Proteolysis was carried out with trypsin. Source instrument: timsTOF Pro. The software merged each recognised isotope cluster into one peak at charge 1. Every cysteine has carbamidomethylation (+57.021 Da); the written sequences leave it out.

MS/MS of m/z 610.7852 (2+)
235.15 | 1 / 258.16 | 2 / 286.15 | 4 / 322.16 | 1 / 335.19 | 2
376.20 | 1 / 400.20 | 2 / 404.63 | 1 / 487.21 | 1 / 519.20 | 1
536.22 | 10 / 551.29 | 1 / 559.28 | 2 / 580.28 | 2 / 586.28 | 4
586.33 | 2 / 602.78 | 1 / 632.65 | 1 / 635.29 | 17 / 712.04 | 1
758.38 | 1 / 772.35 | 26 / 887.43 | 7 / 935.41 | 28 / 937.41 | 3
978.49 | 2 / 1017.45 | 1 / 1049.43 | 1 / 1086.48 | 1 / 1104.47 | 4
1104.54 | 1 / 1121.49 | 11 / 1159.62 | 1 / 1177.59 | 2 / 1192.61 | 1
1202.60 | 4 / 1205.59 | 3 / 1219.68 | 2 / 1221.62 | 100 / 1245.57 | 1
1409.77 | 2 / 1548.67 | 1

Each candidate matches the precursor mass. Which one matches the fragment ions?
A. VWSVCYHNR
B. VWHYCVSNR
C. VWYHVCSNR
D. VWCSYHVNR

The answer is C, VWYHVCSNR. Matched b and y ions: 3 for A, 6 for B, 8 for C and 3 for D.

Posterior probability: 99%
Fragment matches:
- 376.20: y3 +SNR
- 536.22: y4 +C
- 635.29: y5 +V
- 772.35: y6 +H
- 935.41: y7 +Y
- 1121.49: y8 +W
- 286.15: b2 +VW
- 586.28: b4 +YH
- 519.20: y4-NH3
- 1104.47: y8-NH3
- 258.16: a2
- 400.20: YHV internal
- 487.21: WYH internal